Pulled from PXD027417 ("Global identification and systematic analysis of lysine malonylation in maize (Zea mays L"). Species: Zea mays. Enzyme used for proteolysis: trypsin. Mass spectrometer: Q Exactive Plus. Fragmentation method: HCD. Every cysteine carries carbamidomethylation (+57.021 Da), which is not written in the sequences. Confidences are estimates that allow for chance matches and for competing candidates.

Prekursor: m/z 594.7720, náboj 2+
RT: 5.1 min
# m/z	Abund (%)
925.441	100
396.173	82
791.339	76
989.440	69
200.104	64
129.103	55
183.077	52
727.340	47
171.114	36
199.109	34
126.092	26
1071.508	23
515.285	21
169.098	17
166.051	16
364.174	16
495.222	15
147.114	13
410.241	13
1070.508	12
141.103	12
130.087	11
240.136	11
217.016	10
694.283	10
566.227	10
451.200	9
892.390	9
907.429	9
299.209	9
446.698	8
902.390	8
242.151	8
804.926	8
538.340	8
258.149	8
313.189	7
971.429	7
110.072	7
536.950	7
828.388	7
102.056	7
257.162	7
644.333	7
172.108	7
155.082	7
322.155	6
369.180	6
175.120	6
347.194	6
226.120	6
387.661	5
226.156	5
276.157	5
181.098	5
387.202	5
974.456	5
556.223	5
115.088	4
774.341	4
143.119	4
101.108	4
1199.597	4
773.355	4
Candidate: AQPTPQDEM(+15.99)R
ID confidence: confident, 99%
Mods: oxidation on M9
Calculated mass: 1187.5241 Da
Error: +4.5 ppm
Explained intensity: 64%
Measured neutral mass: 1187.529 Da
Peaks accounted for: imm. E 102.06, int. PT-CO 171.11, a2 172.11, y1 175.12, int. PT-H2O 181.10, b2-NH3 183.08, int. PT 199.11, b2 200.10, int. QP 226.12, y2 322.16, y6-CH4SO++ 364.17, y3-CH4SO 387.20, y6-NH3++ 387.66, y6++ 396.17, y7++ 446.70, y3 451.20, y8++ 495.22, y4 566.23, y5 694.28, y6-CH4SO 727.34, y6 791.34, y7-CH4SO 828.39, y7 892.39, y8-CH4SO 925.44, y8-H2O 971.43, y8 989.44